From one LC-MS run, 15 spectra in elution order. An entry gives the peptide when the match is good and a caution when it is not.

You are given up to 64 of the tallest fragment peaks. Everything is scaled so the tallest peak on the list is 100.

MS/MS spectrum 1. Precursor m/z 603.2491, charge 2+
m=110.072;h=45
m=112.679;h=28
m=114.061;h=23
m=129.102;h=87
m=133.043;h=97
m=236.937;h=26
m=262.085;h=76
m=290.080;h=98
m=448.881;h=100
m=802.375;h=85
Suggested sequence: C[Carbamidomethyl]ENPEC[Carbamidomethyl]TAPK, about even, 60%
Peak identities: y1-H2O (129.102), a1 (133.043), a2 (262.085), b2 (290.080), y7 (802.375)

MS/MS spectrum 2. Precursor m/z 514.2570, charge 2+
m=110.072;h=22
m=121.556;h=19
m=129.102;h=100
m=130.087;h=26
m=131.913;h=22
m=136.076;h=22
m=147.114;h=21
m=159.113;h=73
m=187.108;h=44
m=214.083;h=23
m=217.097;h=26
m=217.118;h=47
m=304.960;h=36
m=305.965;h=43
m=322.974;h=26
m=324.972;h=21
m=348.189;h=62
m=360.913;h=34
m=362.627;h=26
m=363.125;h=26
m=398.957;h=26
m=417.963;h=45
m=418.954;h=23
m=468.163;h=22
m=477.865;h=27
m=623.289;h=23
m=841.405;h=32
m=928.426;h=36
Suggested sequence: VSSGSYVSNK, highly likely, 85%
Peak identities: y1-H2O (129.102), y1-NH3 (130.087), Imm-Y (136.076), y1 (147.114), a2 (159.113), b2 (187.108), y3 (348.189), y8 (841.405), y9 (928.426)

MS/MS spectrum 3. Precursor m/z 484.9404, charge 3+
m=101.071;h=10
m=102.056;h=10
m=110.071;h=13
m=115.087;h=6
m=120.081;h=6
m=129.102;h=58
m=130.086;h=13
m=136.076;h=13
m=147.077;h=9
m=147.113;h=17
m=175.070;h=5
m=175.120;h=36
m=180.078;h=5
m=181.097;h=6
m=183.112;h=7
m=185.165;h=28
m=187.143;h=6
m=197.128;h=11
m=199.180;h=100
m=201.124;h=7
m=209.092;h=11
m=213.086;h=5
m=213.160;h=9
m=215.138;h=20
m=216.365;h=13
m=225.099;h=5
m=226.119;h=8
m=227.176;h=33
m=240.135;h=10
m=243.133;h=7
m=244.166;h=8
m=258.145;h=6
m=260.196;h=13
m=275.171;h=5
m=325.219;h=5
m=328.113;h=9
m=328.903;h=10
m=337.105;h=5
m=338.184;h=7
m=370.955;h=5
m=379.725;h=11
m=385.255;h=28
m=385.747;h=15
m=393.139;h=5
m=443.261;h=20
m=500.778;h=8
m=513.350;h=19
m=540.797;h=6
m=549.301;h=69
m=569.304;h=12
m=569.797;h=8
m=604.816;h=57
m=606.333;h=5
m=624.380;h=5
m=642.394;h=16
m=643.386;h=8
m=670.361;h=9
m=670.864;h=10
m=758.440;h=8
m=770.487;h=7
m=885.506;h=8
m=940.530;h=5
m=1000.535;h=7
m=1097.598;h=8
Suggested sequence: IIEPDDKEKPLR, almost certain, 99%
Peak identities: Imm-E (102.056), y1 (175.120), a2 (199.180), internal PD (213.086), internal IE-CO (215.138), b2 (227.176), internal KE-H2O (240.135), internal IE (243.133), internal KE (258.145), internal PDD (328.113), y3 (385.255), y6(2+) (385.747), y7(2+) (443.261), y8(2+) (500.778), y4 (513.350), y9(2+) (549.301), y10-H2O(2+) (604.816), y5-H2O (624.380), y5 (642.394), y11(2+) (670.361), y11(2+) M+1 (670.864), y6 (770.487), y7 (885.506), y8 (1000.535), y9 (1097.598)

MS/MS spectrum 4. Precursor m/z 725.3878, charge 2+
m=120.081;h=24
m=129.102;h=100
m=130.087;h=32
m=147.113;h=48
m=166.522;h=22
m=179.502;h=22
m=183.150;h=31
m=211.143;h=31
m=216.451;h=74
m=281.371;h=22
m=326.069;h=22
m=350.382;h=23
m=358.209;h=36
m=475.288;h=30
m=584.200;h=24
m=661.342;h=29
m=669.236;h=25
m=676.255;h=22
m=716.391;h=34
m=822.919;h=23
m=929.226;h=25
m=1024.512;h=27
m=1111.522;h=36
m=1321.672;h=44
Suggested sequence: KPLSNSNSFAGTVK, highly likely, 90%
Peak identities: Imm-F (120.081), y1-H2O (129.102), y1-NH3 (130.087), y1 (147.113), y5 (475.288), y13(2+) (661.342), p-H2O(2+) (716.391), y10 (1024.512), y13 (1321.672)

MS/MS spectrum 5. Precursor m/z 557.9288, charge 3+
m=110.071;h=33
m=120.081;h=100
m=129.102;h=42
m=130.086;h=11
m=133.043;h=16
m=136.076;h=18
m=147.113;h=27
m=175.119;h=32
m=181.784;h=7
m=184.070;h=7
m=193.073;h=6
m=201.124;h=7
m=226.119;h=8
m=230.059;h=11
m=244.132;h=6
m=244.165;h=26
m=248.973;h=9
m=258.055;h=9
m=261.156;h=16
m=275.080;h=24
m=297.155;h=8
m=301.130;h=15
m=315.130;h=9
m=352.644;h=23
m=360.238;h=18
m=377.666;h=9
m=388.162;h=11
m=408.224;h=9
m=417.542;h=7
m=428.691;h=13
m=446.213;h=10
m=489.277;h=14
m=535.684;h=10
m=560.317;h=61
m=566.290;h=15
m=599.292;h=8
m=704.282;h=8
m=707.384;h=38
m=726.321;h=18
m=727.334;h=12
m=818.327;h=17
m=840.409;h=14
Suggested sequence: HYQQM[Oxidation]NFFAEGKR, almost certain, 98%
Peak identities: Imm-H (110.071), Imm-F (120.081), Imm-Y (136.076), y1 (175.119), b2 (301.130), b5(2+) (352.644), y3 (360.238), y4 (489.277), y5 (560.317), b5 (704.282), y6 (707.384), b6 (818.327)

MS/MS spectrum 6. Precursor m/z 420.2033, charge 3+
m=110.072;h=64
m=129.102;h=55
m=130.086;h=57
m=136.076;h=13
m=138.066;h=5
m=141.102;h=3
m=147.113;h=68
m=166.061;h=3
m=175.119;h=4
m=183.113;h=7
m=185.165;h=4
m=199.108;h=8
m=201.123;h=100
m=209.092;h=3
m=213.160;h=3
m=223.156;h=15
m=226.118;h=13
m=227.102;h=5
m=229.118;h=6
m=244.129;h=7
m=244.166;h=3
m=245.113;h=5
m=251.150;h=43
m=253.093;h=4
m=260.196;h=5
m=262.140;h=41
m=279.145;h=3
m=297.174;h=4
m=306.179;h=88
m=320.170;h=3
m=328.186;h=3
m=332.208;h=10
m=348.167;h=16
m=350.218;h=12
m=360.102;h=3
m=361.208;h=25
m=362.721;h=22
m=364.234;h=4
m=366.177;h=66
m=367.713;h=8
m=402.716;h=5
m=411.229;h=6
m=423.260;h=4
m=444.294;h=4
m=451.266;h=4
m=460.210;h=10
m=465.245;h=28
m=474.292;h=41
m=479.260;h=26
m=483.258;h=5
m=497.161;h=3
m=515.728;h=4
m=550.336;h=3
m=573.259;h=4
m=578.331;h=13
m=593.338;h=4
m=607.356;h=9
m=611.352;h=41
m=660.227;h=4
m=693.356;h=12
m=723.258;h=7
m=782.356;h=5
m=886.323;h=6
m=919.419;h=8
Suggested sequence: LPEHDEDYLK, almost certain, 99%
Peak identities: Imm-H (110.072), y1-H2O (129.102), y1-NH3 (130.086), Imm-Y (136.076), y1 (147.113), y2 (260.196), internal DED (360.102), y3 (423.260), y7(2+) (460.210), internal HDED (497.161), y8-H2O(2+) (515.728), y9(2+) (573.259), internal PEHDED (723.258), y6 (782.356), y7 (919.419)

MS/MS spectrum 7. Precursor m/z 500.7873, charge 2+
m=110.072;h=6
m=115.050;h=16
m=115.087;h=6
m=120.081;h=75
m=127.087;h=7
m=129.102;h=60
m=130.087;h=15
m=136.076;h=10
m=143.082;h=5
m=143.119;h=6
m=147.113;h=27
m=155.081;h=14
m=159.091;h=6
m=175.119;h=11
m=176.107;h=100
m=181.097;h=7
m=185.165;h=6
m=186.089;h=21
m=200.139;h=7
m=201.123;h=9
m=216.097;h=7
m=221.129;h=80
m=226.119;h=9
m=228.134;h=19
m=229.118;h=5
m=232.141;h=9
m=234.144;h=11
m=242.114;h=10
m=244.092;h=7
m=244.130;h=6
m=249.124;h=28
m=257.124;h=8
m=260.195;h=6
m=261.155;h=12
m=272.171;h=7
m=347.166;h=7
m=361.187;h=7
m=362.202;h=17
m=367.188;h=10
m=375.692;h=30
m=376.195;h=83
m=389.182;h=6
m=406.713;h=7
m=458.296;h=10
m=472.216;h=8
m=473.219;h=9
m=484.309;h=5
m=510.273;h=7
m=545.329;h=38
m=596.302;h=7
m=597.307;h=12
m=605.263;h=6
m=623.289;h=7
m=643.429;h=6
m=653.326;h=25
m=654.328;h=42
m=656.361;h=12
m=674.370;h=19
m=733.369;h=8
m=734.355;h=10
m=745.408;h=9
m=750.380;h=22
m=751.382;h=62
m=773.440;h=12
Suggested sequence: GGIVEPTISK, almost certain, 99%
Peak identities: b2 (115.050), y1-H2O (129.102), y1-NH3 (130.087), y1 (147.113), a3 (200.139), b3 (228.134), y2 (234.144), y5 (545.329), y6-H2O (656.361), y6 (674.370), y7 (773.440)

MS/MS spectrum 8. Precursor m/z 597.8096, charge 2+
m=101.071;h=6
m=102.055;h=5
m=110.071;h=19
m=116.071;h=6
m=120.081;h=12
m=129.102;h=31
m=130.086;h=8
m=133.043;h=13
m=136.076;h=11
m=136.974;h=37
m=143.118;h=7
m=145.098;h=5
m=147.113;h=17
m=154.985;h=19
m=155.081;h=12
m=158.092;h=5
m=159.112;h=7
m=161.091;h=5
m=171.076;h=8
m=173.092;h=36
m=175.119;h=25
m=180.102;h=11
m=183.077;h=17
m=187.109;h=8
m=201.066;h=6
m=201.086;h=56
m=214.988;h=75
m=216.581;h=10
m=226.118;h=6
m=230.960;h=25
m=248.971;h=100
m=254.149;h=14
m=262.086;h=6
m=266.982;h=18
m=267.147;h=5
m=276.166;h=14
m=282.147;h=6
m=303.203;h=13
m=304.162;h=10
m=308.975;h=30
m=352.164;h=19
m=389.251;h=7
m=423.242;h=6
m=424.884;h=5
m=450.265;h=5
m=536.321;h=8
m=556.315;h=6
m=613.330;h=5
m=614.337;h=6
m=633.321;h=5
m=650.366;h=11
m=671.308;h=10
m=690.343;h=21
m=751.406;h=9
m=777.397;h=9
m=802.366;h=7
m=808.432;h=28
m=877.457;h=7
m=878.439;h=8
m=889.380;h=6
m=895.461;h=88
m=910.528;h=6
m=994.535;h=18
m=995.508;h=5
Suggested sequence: EAVSGTNFITR, almost certain, 99%
Peak identities: a1 (102.055), Imm-F (120.081), y1-NH3 (158.092), a2 (173.092), y1 (175.119), b2-H2O (183.077), b2 (201.086), y2 (276.166), b3-H2O (282.147), y3 (389.251), y4 (536.321), y5 (650.366), y6 (751.406), y7 (808.432), y8-H2O (877.457), y8-NH3 (878.439), y8 (895.461), y9 (994.535)

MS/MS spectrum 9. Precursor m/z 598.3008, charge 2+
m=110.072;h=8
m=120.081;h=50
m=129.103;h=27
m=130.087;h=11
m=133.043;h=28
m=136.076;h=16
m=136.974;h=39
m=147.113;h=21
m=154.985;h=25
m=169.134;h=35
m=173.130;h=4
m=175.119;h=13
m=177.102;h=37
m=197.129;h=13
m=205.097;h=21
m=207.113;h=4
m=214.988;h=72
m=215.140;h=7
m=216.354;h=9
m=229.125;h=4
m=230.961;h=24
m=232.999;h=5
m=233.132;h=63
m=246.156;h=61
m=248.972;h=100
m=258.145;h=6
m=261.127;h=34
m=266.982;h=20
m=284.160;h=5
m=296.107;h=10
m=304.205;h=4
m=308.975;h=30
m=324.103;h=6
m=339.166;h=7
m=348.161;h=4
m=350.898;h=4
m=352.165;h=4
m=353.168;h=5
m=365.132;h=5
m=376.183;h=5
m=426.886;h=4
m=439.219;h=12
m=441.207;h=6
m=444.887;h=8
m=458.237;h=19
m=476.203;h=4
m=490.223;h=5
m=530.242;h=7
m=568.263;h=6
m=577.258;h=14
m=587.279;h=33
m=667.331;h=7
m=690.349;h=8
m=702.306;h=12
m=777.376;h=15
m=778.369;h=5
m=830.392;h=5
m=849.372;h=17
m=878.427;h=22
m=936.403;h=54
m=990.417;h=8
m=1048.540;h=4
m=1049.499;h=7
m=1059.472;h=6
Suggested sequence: FGITSISNNDK, almost certain, 99%
Peak identities: Imm-F (120.081), y1-H2O (129.103), y1-NH3 (130.087), y1 (147.113), a2 (177.102), b2 (205.097), y3 (376.183), y4 (490.223), y5 (577.258), y6 (690.349), y7 (777.376), y8 (878.427), y10 (1048.540), b10 (1049.499)

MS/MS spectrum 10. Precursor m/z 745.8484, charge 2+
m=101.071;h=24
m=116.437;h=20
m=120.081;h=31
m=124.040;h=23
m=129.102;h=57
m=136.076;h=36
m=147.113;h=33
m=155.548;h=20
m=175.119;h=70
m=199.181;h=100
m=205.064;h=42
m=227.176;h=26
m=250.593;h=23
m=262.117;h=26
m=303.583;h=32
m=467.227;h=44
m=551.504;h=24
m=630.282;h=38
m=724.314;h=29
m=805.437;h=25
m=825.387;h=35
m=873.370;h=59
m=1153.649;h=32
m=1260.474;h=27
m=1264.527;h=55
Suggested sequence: ILNNYNEYYER, almost certain, 99%
Peak identities: Imm-Y (136.076), y1 (175.119), a2 (199.181), b2 (227.176), y3 (467.227), y4 (630.282), y6 (873.370), y9 (1264.527)

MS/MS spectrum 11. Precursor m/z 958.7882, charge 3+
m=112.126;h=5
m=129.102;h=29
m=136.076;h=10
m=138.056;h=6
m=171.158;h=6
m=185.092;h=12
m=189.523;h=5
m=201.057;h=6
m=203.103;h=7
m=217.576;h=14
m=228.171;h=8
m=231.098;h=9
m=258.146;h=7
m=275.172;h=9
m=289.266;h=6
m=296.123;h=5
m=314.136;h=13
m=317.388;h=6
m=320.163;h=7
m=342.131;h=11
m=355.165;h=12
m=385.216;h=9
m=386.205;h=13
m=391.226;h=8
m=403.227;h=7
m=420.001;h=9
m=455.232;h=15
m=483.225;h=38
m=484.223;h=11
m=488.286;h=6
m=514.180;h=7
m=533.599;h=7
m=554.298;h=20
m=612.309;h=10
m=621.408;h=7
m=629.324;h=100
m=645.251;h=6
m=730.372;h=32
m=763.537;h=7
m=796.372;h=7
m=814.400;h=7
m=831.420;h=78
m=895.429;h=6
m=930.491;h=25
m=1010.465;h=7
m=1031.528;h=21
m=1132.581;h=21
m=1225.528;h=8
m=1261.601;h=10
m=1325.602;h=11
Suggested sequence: VKYYPDEDGASVSTTETTVTTPEQQK, almost certain, 99%
Peak identities: y1-H2O (129.102), Imm-Y (136.076), internal TT-H2O (185.092), internal TT (203.103), b2 (228.171), internal TE (231.098), y2-NH3 (258.146), y2 (275.172), internal PDE (342.131), y3-H2O (385.216), y3-NH3 (386.205), b3 (391.226), y3 (403.227), internal PDEDG (514.180), b4 (554.298), y5-NH3 (612.309), y5 (629.324), y6 (730.372), y7-NH3 (814.400), y7 (831.420), b7 (895.429), y8 (930.491), b8 (1010.465), y9 (1031.528), y10 (1132.581), b11 (1225.528)

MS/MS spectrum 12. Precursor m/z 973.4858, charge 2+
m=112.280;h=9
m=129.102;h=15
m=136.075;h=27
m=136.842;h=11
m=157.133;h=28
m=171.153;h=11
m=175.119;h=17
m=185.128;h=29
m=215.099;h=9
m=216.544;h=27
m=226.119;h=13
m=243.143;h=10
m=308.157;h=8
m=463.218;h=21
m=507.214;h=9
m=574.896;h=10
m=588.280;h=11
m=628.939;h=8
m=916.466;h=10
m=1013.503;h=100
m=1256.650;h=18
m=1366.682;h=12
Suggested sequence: ALYDVENKPTQVSYYR, highly likely, 90%
Peak identities: Imm-Y (136.075), a2 (157.133), y1 (175.119), b2 (185.128), internal NK (243.143), b4 (463.218), y4 (588.280), y7 (916.466), y8 (1013.503), y11-H2O (1366.682)

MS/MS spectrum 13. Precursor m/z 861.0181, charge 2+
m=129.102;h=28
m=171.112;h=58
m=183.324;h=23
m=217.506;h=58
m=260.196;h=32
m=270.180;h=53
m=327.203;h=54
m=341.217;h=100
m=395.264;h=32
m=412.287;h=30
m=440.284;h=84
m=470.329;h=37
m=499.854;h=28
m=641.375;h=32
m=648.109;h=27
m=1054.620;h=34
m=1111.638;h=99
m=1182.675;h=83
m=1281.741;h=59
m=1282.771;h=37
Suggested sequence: AVIGVVAGGGVNEKPILK, highly likely, 90%
Peak identities: y1-H2O (129.102), b2 (171.112), y2 (260.196), internal VIG (270.180), internal GVVA (327.203), b4 (341.217), a5 (412.287), b5 (440.284), y4 (470.329), y13(2+) (641.375), y10 (1054.620), y11 (1111.638), y12 (1182.675), y13 (1281.741)

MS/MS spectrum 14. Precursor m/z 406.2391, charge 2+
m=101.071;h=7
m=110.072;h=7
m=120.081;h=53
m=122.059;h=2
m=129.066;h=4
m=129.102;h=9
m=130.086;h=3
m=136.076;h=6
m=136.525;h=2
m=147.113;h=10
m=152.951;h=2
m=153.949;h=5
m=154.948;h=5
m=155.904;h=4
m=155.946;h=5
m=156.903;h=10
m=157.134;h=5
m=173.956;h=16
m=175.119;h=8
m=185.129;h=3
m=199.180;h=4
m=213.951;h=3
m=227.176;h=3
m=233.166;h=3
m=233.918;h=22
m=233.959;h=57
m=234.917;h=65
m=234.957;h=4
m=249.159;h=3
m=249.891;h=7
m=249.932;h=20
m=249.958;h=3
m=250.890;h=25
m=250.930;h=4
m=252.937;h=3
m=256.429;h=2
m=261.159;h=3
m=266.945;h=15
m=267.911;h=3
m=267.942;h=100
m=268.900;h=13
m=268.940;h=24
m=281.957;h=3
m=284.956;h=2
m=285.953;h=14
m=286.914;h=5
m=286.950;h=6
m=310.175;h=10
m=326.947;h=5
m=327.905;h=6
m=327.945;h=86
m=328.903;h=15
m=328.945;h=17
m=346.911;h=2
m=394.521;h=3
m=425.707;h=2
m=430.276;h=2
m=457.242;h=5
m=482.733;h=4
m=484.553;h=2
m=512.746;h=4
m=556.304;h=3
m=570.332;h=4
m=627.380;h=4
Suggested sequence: GALIFYK, more likely than not, 70%
Peak identities: a2 (101.071), Imm-F (120.081), b2 (129.066), y1-H2O (129.102), y1-NH3 (130.086), Imm-Y (136.076), y1 (147.113), y2 (310.175), y3 (457.242), y4 (570.332)

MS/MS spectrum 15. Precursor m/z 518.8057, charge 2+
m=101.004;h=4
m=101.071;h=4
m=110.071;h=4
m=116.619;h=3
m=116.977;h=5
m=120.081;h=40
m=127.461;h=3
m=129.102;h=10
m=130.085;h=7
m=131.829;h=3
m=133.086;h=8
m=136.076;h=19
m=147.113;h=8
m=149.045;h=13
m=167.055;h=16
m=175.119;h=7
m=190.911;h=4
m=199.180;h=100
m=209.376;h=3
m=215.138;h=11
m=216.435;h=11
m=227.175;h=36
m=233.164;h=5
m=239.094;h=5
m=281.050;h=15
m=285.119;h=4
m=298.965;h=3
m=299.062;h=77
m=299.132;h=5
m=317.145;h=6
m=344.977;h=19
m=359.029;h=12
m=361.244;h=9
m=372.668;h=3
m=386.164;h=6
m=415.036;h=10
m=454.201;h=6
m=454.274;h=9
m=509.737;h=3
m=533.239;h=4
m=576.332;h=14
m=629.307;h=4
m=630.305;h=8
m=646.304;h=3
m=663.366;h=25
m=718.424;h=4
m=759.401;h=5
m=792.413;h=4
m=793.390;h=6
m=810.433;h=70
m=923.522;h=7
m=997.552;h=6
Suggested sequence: LLFSSQTLK, highly likely, 95%
Peak identities: Imm-Q (101.071), Imm-F (120.081), y1-H2O (129.102), y1-NH3 (130.085), y1 (147.113), a2 (199.180), internal TL (215.138), b2 (227.175), internal SQT-H2O (299.132), internal SQT (317.145), y3 (361.244), y5 (576.332), y6 (663.366), b7-H2O (759.401), y7 (810.433), y8 (923.522)

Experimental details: The sample was taken from Anncaliia algerae. Sample details: material: purified polar tubes from germinated spores; extract: 2.5% SDS extract. For digestion, trypsin was used. MS instrument: Q Exactive HF | fragmentation: HCD.